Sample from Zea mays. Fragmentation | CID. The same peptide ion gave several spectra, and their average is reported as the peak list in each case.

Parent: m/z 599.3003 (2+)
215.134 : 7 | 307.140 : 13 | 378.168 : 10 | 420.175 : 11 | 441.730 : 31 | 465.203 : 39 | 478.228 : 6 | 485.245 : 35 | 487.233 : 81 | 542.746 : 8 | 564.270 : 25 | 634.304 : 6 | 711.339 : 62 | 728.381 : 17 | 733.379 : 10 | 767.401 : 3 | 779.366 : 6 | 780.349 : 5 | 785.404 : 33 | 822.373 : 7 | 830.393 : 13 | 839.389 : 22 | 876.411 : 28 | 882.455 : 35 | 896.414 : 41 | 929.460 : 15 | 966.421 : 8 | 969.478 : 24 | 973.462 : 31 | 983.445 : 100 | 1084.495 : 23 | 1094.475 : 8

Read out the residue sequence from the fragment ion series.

The 2+ precursor at m/z 599.3003 corresponds to a neutral mass of 1196.586 Da.

Beginning at water plus a proton (19.018), read the y ions from the C-terminus:
y? 307.140: +288.122 = a gap, left open
y? 378.168: +71.028 = A
y? 465.203: +87.035 = S
y? 564.270: +99.067 = V
y? 711.339: +147.069 = F
y? 839.389: +128.050 = Q
y? 896.414: +57.025 = G
y? 983.445: +87.031 = S
y? 1084.495: +101.050 = T
How far from the last y ion to MH+? 113.10 = L/I

b series, reading in from the N-terminus, initial value a proton (1.007):
b2 215.134: +214.127 = a gap, perhaps L/I + T
b? 487.233: +272.099 = a gap, left open
b? 634.304: +147.071 = F
b? 733.379: +99.075 = V

Combined: LTSGQFVSA[288.122]. These steps give only the mass of each gap. Leu and Ile weigh the same, so both are written L.

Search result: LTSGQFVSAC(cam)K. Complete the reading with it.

288.122 = C(cam)K (calculated 288.126)
Its calculated mass is 1196.586 Da, and the precursor gives 1196.586.

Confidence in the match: near certain
Fragment annotation: 983.445 = y9, 487.233 = b5, 711.339 = y6, 896.414 = y8, 465.203 = y4, 564.270 = y5, 1084.495 = y10, 839.389 = y7, 307.140 = y2, 420.175 = internal SGQF, 733.379 = b7, 378.168 = y3, 966.421 = y9-NH3, 542.746 = y10^2, 215.134 = b2, 822.373 = y7-NH3, 634.304 = b6